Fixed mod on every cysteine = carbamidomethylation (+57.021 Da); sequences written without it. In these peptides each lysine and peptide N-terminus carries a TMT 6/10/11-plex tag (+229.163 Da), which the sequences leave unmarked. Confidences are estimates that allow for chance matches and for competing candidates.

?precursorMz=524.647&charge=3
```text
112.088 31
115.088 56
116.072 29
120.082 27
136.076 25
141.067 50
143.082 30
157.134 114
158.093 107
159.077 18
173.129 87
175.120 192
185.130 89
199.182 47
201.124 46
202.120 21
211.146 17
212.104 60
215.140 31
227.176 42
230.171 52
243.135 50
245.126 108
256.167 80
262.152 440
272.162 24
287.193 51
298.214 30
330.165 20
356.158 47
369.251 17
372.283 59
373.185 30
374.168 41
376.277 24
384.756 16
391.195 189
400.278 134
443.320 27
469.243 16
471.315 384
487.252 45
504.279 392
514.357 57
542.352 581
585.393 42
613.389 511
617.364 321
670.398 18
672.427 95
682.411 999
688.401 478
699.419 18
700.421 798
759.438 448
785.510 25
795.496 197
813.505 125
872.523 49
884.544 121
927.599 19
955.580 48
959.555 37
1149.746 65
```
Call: GIAAASLAAILESR 0.99
Chemical formula: C66[13C]4H123N18[15N]O21
Matched intensity: 95%
Cleavages seen: 13 of 13
Protein: CTP synthase (pyrG, Q0KCE5)
Taxon: Cupriavidus necator
Assignments: b6-H2O at 682.411; b6 at 700.421; b4 at 542.352; b5 at 613.389; y6 at 688.401; y7 at 759.438; y2 at 262.152; y4 at 504.279; b3 at 471.315; y5 at 617.364; b7-H2O at 795.496; y1 at 175.120; y3 at 391.195; b2 at 400.278; b7 at 813.505; b8 at 884.544; IA-CO internal at 157.134; y2-NH3 at 245.126; y1-NH3 at 158.093; a6 at 672.427; IA internal at 185.130; SL-CO internal at 173.129; IAA internal at 256.167; a2 at 372.283; a4 at 514.357; AA-CO internal at 115.088; tag ion at 230.171; b1 at 287.193; AS-H2O internal at 141.067; LE internal at 243.135; y8 at 872.523; b9 at 955.580; IL-CO internal at 199.182; SL internal at 201.124; y4-NH3 at 487.252; a5 at 585.393; IL internal at 227.176; y3-NH3 at 374.168; y9 at 959.555; LE-CO internal at 215.140; immonium R-NH3 at 112.088; AIL internal at 298.214; AA internal at 143.082; y3-H2O at 373.185; a3 at 443.320; a7 at 785.510; ASL internal at 272.162; LES internal at 330.165; AS internal at 159.077; LAAI internal at 369.251

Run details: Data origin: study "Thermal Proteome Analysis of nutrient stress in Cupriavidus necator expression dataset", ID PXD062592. Organism(s): Cupriavidus necator H16. Sample conditions: strain: H16; material: cells. The proteins were cleaved with trypsin. MS used: Q Exactive. The software merged each recognised isotope cluster into one peak at charge 1.